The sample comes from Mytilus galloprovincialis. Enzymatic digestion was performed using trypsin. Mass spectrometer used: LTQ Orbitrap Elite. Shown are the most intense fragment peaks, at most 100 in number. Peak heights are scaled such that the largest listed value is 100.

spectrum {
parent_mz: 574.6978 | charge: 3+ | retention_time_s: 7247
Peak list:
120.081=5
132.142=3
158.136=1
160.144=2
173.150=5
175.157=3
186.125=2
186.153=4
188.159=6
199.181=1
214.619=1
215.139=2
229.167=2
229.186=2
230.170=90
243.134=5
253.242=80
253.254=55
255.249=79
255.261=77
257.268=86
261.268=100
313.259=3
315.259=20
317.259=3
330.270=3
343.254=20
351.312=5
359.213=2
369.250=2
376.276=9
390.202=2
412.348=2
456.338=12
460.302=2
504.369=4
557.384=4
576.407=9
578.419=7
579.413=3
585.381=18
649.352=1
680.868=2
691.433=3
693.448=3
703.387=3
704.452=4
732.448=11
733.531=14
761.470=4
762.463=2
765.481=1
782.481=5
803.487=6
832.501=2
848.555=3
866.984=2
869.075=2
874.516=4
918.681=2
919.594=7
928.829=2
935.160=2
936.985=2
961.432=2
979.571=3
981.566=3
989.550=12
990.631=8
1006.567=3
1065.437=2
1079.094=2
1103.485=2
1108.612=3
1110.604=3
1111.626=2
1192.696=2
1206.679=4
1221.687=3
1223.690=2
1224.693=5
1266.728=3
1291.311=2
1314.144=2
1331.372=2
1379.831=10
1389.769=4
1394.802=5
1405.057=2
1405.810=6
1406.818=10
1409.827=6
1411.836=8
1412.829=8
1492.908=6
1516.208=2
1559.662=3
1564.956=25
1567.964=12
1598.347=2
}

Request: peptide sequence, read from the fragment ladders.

In neutral form, the 3+ precursor at m/z 574.6978 has a mass of 1721.072 Da.

y series, read from the C-terminus, starting from water plus a proton (19.018):
y1 376.276: +357.258 = K(+229.16)
y2 733.531: +357.255 = K(+229.16)
y3 848.555: +115.024 = D
y4 919.594: +71.039 = A
y5 990.631: +71.037 = A
y 1379.831: +389.200 = an unassigned stretch
From the last y ion to the whole peptide (MH+): 342.25 = L/I with the terminal +229.16

Take a proton (1.007) as the start and read the b series from the N-terminus:
b1 343.254: +342.247 = L/I with the terminal +229.16
b2 456.338: +113.084 = L/I
b3 585.381: +129.043 = E
b4 732.448: +147.067 = F
b5 803.487: +71.039 = A
b6 874.516: +71.029 = A
b7 989.550: +115.034 = D
Gap from the last b ion to MH+ - H2O: 714.52 = maybe K(+229.16) + K(+229.16)

With a calculated mass of 1721.070 Da, [TMT6plex]-LLEFAADK[TMT6plex]K[TMT6plex] is the matched peptide. Caveat: nothing in these steps tells L from I.

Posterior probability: 99%
Labelled peaks: 376.276 [y1 +K[TMT6plex]], 733.531 [y2 +K[TMT6plex]], 848.555 [y3 +D], 919.594 [y4 +A], 460.302 [y4++], 990.631 [y5 +A], 1379.831 [y8 +LEF], 343.254 [b1 +[TMT6plex]-L], 456.338 [b2 +L], 585.381 [b3 +E], 732.448 [b4 +F], 803.487 [b5 +A], 874.516 [b6 +A], 989.550 [b7 +D], 315.259 [a1], 557.384 [a3], 704.452 [a4], 120.081 [Imm-F], 230.170 [cleaved tag]